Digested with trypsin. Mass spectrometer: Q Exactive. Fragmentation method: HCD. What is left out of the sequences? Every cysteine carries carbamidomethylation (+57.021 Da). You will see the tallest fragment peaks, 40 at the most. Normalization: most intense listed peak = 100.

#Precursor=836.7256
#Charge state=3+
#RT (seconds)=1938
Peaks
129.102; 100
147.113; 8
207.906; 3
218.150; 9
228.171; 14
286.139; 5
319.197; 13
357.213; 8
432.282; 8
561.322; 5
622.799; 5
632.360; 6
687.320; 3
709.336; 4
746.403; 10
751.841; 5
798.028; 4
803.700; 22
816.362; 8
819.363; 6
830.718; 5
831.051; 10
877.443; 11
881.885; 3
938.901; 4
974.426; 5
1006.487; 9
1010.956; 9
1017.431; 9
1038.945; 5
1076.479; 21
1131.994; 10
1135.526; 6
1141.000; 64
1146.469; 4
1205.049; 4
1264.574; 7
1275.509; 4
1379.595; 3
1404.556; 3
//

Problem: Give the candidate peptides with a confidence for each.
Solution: VKEMNERLEDEEEMNAELTAK
Assignment confidence: 99%

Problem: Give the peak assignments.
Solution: y1 +K (147.11) | y2 +A (218.15) | y3 +T (319.20) | y4 +L (432.28) | y5 +E (561.32) | y6 +A (632.36) | y7 +N (746.40) | y8 +M (877.44) | y9 +E (1006.49) | y10 +E (1135.53) | y11 +E (1264.57) | y12 +D (1379.60) | y17(2+) (1010.96) | y18(2+) +M (1076.48) | y19(2+) +E (1141.00) | y20(2+) +K (1205.05) | y20(3+) (803.70) | b2 +VK (228.17) | b3 +E (357.21) | b10(2+) (622.80) | b11(2+) +E (687.32) | b12(2+) +E (751.84) | b13(2+) +E (816.36) | b14(2+) +M (881.89) | b15(2+) +N (938.90) | b16(2+) +A (974.43) | b17(2+) +E (1038.95) | y1-18 (129.10) | y19-18(2+) (1131.99) | parent-18(3+) (830.72) | parent-17(3+) (831.05)